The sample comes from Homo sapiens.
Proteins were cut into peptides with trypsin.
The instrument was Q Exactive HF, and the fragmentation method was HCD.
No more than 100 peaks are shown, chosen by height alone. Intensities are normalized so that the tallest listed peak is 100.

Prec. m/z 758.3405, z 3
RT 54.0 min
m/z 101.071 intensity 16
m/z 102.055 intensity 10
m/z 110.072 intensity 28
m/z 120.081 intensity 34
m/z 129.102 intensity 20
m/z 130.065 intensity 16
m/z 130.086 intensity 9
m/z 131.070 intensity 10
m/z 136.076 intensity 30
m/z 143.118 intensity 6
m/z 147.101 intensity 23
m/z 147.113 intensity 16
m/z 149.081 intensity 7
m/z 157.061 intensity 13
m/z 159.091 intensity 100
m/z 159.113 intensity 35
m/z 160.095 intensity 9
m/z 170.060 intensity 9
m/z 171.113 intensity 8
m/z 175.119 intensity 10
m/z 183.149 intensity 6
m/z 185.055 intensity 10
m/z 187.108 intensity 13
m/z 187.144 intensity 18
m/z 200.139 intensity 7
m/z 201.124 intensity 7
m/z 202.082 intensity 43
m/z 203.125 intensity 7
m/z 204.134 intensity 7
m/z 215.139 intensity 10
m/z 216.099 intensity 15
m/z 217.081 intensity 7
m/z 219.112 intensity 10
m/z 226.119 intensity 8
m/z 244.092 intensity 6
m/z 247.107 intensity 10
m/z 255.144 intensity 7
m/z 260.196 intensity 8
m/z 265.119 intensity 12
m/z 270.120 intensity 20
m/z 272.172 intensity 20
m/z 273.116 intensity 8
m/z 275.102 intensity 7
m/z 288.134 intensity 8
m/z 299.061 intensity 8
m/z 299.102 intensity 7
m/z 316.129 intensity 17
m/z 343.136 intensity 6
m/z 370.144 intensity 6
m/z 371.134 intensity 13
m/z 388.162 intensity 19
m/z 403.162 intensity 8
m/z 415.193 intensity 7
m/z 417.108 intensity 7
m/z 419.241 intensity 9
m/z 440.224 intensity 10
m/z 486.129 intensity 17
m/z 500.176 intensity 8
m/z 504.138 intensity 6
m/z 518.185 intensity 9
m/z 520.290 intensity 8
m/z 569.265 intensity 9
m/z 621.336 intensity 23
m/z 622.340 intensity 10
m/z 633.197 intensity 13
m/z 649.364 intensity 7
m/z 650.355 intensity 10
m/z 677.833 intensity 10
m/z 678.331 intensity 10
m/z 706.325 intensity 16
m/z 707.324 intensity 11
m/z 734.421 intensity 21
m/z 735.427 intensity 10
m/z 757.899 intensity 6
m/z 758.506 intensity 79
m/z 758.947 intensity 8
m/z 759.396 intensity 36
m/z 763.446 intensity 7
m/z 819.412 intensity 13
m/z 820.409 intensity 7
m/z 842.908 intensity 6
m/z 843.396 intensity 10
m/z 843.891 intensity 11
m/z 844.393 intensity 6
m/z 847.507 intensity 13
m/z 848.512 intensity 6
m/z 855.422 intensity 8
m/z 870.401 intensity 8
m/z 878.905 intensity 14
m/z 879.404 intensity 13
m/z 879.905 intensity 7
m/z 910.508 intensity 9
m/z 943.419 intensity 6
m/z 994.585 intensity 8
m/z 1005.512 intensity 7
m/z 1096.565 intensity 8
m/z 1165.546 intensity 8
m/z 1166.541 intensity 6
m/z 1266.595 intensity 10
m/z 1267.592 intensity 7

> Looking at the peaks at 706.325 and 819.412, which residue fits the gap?
The distance between the peaks is 113.087, which fits the residue mass of leucine or isoleucine (L/I), 113.084.

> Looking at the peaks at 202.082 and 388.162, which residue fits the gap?
Difference 186.080, in line with tryptophan (W) (residue mass 186.079).

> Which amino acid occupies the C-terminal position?
N (asparagine).

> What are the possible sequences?
SNWEAGNTFTC[Carbamidomethyl]SVLHEGLHN (near certain, 99%)

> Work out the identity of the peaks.
y2 +HN 270.120 | y4 +GL 440.224 | y5 +E 569.265 | y6 +H 706.325 | y7 +L 819.412 | y9 +SV 1005.512 | y10 +C[Carbamidomethyl] 1165.546 | y11 +T 1266.595 | y15^2 843.396 | y16^2 +A 878.905 | y17^2 +E 943.419 | b2 +SN 202.082 | b3 +W 388.162 | y16-17^2 870.401 | b2-17 185.055 | b3-18 370.144 | b3-17 371.134 | b4-17 500.176 | imm(E) 102.055 | imm(H) 110.072 | imm(F) 120.081 | imm(W) 159.091 | imm(W) iso1 160.095 | y6 iso1 707.324 | y7 iso1 820.409 | y15^2 iso1 843.891 | y15^2 iso2 844.393 | y16^2 iso1 879.404 | y16^2 iso2 879.905 | y10 iso1 1166.541 | y11 iso1 1267.592

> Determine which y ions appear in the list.
y2, y4, y5, y6, y7, y9, y10, y11, y15, y16 and y17.